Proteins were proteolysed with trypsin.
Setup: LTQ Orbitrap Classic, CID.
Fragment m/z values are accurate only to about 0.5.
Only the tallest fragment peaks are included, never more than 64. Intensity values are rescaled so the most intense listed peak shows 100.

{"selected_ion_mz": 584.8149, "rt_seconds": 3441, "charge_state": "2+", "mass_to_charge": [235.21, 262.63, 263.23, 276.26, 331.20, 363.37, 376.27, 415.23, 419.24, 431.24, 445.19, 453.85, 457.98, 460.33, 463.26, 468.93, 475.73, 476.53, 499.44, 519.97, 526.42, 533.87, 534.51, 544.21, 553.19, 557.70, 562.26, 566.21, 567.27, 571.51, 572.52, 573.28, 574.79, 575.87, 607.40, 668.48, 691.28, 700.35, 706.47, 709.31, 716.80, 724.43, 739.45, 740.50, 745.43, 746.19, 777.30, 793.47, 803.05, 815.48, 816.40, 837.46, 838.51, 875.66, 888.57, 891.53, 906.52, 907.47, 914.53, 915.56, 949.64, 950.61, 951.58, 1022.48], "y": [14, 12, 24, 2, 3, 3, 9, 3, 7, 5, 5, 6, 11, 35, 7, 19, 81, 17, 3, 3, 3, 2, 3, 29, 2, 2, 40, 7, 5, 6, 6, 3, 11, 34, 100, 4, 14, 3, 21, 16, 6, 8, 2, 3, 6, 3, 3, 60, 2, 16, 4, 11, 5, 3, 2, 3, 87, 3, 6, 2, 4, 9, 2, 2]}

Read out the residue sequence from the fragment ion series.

The 2+ precursor at m/z 584.8149 corresponds to a neutral mass of 1167.615 Da.

y series from the C-terminal end, starting value H2O + H+ (19.018):
y2 276.26: +257.24 = a gap that may be A + W, or E + K/Q, or R + T (this step gives no order)
y3 363.37: +87.11 = S
y4 460.33: +96.96 = P
y5 607.40: +147.07 = F
y6 706.47: +99.07 = V
y7 793.47: +87.00 = S
y8 906.52: +113.05 = L/I
MH+ - last y ion: 262.10 = a gap that may be D + F, or D + M(+15.99), or M + M, or V + Y (this step gives no order)

b ions in order from the N-terminus, measured from a proton (1.007):
b2 263.23: +262.22 = a gap that may be D + F, or D + M(+15.99), or M + M, or V + Y (this step gives no order)
b3 376.27: +113.04 = L/I
b4 463.26: +86.99 = S
b5 562.26: +99.00 = V
b6 709.31: +147.05 = F
b ion 1022.48: +313.17 = a gap (residues unknown)
Subtracting water and the last b ion from MH+: 128.13 = K/Q

From b 1022.48, y 276.26 and the neutral mass: 129.11 = E

These singly charged ions give only part of the sequence: <262.22>LSVFPSE(K/Q). L = Leu or Ile.

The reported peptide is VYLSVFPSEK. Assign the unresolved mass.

Gap 262.22 -> VY (262.132)
Calculated mass 1167.618 Da; observed 1167.615 Da.

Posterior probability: 99%
Assignments: y5 607.40 | y8 906.52 | y7 793.47 | b5 562.26 | y4 460.33 | precursor-H2O^2+ 575.87 | b2 263.23 | y6 706.47 | b6 709.31 | a2 235.21 | b3 376.27 | b4 463.26 | y8^2+ 453.85 | y3 363.37 | y8 isotope 907.47 | y8-H2O 888.57 | y2 276.26 | b9 1022.48